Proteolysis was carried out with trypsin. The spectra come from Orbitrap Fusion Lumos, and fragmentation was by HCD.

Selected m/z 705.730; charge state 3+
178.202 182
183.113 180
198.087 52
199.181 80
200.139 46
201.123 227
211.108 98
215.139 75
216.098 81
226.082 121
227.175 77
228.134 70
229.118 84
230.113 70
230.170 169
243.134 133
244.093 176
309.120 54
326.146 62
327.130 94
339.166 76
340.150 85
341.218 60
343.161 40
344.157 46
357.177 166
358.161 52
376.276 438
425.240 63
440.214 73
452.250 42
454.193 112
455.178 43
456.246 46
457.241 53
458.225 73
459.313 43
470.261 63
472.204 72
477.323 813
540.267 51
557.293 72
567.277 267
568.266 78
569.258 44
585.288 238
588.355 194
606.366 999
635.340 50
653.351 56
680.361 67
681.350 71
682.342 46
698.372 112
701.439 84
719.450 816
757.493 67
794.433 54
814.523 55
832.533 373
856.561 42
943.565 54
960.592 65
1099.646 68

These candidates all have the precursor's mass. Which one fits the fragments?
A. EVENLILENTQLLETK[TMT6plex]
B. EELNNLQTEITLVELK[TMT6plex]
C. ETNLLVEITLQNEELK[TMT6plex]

A, EVENLILENTQLLETK[TMT6plex]. Ion types: b and y; matched: 11 for A, 1 for B and 2 for C.

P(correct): 98%
What each peak is: 198.09 = int(NT-H2O), 199.18 = int(LI-CO), 200.14 = int(NL-CO), 201.12 = a2, 211.11 = b2-H2O, 215.14 = int(LE-CO), 216.10 = int(NT), 226.08 = int(EN-H2O), 227.18 = int(LI), 228.13 = int(NL), 229.12 = b2, 230.11 = int(TQ), 230.17 = tag ion, 243.13 = int(LE), 244.09 = int(EN), 326.15 = int(NTQ-H2O), 339.17 = int(ENL-H2O), 340.15 = b3-H2O, 341.22 = int(NLI), 343.16 = int(VEN), 344.16 = int(NTQ), 357.18 = int(ENL), 358.16 = b3, 376.28 = y1, 454.19 = b4-H2O, 455.18 = b4-NH3, 456.25 = int(VENL), 457.24 = int(NTQL), 458.23 = int(LENT), 459.31 = y2-H2O, 470.26 = int(ENLI), 472.20 = b4, 477.32 = y2, 557.29 = a5, 567.28 = b5-H2O, 568.27 = b5-NH3, 585.29 = b5, 588.36 = y3-H2O, 606.37 = y3, 680.36 = b6-H2O, 681.35 = b6-NH3, 698.37 = b6, 701.44 = y4-H2O, 719.45 = y4, 794.43 = b7-NH3, 814.52 = y5-H2O, 832.53 = y5, 943.57 = y6-NH3, 960.59 = y6